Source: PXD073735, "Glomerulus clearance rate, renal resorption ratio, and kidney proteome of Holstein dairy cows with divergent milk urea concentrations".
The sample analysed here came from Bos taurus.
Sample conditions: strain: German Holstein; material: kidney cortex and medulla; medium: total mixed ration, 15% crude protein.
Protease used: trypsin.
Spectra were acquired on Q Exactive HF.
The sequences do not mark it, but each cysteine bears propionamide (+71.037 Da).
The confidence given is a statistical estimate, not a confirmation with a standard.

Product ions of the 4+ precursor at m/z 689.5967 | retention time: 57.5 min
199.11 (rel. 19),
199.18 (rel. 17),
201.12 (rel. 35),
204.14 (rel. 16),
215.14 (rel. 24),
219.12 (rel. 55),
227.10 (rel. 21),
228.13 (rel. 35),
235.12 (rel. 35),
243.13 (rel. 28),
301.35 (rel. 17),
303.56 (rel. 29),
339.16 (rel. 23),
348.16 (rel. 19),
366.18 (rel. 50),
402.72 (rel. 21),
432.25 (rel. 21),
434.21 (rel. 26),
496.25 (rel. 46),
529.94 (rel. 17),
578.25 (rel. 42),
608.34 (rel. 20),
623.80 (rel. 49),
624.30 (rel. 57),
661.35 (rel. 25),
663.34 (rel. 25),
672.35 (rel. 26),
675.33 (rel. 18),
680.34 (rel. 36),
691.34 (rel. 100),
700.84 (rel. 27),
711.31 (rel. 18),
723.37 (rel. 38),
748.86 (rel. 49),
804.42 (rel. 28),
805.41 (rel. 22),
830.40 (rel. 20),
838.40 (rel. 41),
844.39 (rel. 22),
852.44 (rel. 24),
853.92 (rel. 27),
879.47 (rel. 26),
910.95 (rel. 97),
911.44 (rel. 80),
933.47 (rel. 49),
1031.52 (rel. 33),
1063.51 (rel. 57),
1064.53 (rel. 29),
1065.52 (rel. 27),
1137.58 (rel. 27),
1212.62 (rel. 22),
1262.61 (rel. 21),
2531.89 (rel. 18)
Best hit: HEVPDILEVQVPHAQPQDAGVYSAR (probable)
Formula: C121H187N35O39
Monoisotopic mass: 2754.3725 Da
From protein: Angiopoietin-1 receptor (TEK, Q06807)
Residues: 168-192
Measured neutral mass: 2754.358 Da
Order not fixed by the main ion series: H1-V3, P4-D5, V9-V11, P12-H13, A14-Q15, P16-Q17, A19-V21, Y22-R25
Fragment matches: 691.34 (b6), 1063.51 (y10), 366.18 (b3), 748.86 (y14^2+), 933.47 (b8), 496.25 (y4), 578.25 (b5), 838.40 (y8), 723.37 (y7), 228.13 (int AGV), 804.42 (b7), 853.92 (y16-NH3^2+), 434.21 (int PHAQ), 402.72 (b7^2+), 1262.61 (y12), 348.16 (b3-H2O)